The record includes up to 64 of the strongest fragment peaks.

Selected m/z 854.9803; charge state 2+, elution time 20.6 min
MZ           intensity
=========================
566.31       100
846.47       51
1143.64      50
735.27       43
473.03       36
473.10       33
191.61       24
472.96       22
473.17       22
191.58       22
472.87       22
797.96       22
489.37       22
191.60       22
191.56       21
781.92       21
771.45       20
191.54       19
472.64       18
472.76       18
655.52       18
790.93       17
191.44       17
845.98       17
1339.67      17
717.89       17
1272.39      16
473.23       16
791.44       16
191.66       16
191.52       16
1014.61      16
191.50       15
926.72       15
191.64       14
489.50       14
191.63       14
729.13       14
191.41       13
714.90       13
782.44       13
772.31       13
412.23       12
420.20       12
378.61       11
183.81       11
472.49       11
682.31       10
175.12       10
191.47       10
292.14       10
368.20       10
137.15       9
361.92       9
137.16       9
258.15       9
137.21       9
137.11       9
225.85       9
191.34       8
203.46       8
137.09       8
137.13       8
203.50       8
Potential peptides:
  DRSILTLSKEPGHQK - 90%
PTMs: none
Calculated mass: 1707.9268 Da
Mass error: +11.3 ppm
Matched intensity: 28%
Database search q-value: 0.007
From protein: Structure-specific endonuclease subunit SLX4 (SLX4, Q8IY92)
Residues: 1085-1099
Residues the ladder does not order: D1-K9, P11-G12
Peak identities: y2-NH3 (258.15); internal-PGH (292.14); y3 (412.23); internal-PGHQ (420.20); y5 (566.31); b13^2+ (717.89); b14^2+ (781.92); b7-NH3 (782.44); p-H2O^2+ (845.98); p-NH3^2+ (846.47); b9 (1014.61); b10 (1143.64)

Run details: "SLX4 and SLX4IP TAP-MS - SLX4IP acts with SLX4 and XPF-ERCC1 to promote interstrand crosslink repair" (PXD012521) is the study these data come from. Organism: Homo sapiens. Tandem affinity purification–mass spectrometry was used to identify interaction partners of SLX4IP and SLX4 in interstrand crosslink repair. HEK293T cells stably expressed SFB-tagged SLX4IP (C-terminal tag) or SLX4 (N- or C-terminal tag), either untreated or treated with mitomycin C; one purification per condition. The sample: strain: HEK293T; material: cells; treatment: untreated; extract: tandem affinity purification (streptavidin and S-protein beads). Cleaved with trypsin. For these measurements the instrument was Q Exactive and fragmentation was done by HCD.